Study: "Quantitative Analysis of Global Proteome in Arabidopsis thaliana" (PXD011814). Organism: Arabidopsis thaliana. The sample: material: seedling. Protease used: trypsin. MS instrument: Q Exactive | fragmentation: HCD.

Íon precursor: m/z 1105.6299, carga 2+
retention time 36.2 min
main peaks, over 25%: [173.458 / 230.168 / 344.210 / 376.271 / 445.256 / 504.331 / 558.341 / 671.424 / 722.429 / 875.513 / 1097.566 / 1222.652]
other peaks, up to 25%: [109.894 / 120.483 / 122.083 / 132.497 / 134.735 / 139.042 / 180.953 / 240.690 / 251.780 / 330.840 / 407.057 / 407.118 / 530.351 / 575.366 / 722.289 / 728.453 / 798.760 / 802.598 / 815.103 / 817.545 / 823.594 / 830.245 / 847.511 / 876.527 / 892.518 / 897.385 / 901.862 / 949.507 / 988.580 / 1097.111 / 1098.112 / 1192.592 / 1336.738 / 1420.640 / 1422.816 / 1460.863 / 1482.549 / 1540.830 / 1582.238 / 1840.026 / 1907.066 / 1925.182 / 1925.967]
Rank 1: (tmt)-NTLLGFLGGSEGLFAQK(tmt)
Certainty: 99%
Modifications: a TMT 6/10/11-plex tag on the N-terminus and a TMT 6/10/11-plex tag on K17
Formula: C96[13C]8H166N22[15N]2O28
Calculated monoisotopic mass: 2209.2512 Da
Intensity explained: 39%
Measured neutral mass: 2209.245 Da
Interpreted peaks: 230.168 cleaved tag, 344.210 b(1), 376.271 y(1), 445.256 b(2), 504.331 y(2), 530.351 a(3), 558.341 b(3), 575.366 y(3), 671.424 b(4), 722.429 y(4), 728.453 b(5), 847.511 a(6), 875.513 b(6), 1097.111 precursor-NH3^2, 1222.652 y(10)